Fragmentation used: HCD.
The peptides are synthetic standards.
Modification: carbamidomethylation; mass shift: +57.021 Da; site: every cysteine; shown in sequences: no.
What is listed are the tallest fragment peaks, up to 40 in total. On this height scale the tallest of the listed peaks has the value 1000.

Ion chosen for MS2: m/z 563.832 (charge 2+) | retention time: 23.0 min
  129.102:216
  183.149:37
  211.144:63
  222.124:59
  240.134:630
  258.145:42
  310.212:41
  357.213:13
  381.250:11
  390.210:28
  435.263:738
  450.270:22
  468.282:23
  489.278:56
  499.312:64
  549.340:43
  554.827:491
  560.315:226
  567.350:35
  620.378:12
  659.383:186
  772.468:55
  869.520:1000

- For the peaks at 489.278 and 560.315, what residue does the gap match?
  gap=71.037; residue=alanine (A); residue mass=71.037

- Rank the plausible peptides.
  EKPLVAVNTR - 99%

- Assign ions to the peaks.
  390.21 is y3, 489.28 is y4, 560.32 is y5, 659.38 is y6, 772.47 is y7, 869.52 is y8, 435.26 is y8++, 499.31 is y9++, 258.15 is b2, 468.28 is b4, 567.35 is b5, 240.13 is b2-H2O, 450.27 is b4-H2O, 549.34 is b5-H2O, 620.38 is b6-H2O, 554.83 is precursor-H2O++, 183.15 is internal PL-CO, 211.14 is internal PL, 310.21 is internal PLV, 381.25 is internal PLVA

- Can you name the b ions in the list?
  b2, b4 and b5.

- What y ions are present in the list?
  y3, y4, y5, y6, y7, y8 and y9.

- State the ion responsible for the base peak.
  m/z 869.520 is y8: the last 8 residues (PLVAVNTR), charge 1+.

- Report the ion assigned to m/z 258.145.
  The peak at m/z 258.145 is the ion b2, which here means the first 2 residues (EK), charge 1+.